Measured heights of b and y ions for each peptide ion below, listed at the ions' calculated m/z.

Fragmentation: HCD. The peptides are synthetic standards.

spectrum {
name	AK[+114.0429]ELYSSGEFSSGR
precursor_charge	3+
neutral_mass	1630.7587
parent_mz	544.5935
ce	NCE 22
m/z, intensidade, atribuição
136.073, 1899, immonium Y
175.119, 100, y1
232.140, 600, y2
277.140, 2200, y5++
314.182, 500, b2
319.172, 2200, y3
341.661, 300, y6++
360.190, 400, b5++
370.172, 600, y7++
403.706, 700, b6++
406.204, 7798, y4
413.688, 1400, y8++
443.225, 500, b3
447.222, 200, b7++
457.204, 1100, y9++
475.733, 400, b8++
538.736, 500, y10++
540.254, 1700, b9++
553.273, 10000, y5
556.309, 2000, b4
613.788, 400, b10++
657.304, 300, b11++
659.799, 100, y12++
682.315, 2200, y6
719.372, 3101, b5
739.337, 3501, y7
806.404, 1801, b6
826.369, 1600, y8
893.436, 1100, b7
913.401, 900, y9
950.458, 1000, b8
1079.500, 1899, b9
}

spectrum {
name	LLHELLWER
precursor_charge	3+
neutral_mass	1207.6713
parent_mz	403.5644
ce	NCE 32
m/z, intensidade, atribuição
175.119, 4299, y1
227.175, 200, b2
245.624, 200, y3++
247.142, 100, b4++
304.162, 3701, y2
364.234, 2400, b3
490.241, 10000, y3
491.759, 1200, y7++
493.277, 5000, b4
548.301, 100, y8++
603.325, 1700, y4
606.361, 2500, b5
716.409, 1000, y5
719.445, 300, b6
845.452, 1400, y6
}

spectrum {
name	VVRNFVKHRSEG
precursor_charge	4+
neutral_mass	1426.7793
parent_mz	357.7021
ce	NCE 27
m/z, intensidade, atribuição
293.141, 1300, y5++
320.507, 1100, y8+++
355.245, 7202, b3
357.188, 4600, y6++
358.216, 1899, b6++
406.722, 3701, y7++
448.215, 2600, y4
469.288, 3999, b4
480.257, 7798, y8++
537.278, 5400, y9++
585.274, 10000, y5
616.357, 500, b5
713.369, 4800, y6
812.437, 1600, y7
959.506, 300, y8
}

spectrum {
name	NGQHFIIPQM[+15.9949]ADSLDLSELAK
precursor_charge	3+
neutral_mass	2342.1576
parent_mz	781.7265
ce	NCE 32
m/z, intensidade, atribuição
147.113, 800, y1
218.150, 1000, y2
300.130, 200, b3
331.234, 900, y3
349.174, 100, b6++
437.189, 1100, b4
454.243, 500, b8++
460.277, 500, y4
518.272, 300, b9++
547.309, 1200, y5
584.258, 3401, b5
591.790, 600, b10++
654.821, 100, y12++
660.393, 1400, y6
697.342, 6299, b6
718.851, 100, y13++
767.377, 2600, y14++
775.420, 2100, y7
810.426, 10000, b7
823.919, 200, y15++
888.504, 900, y8
975.536, 1899, y9
1035.537, 600, b9
1090.563, 2300, y10
1161.600, 2300, y11
1308.635, 1000, y12
1436.694, 100, y13
1533.746, 100, y14
}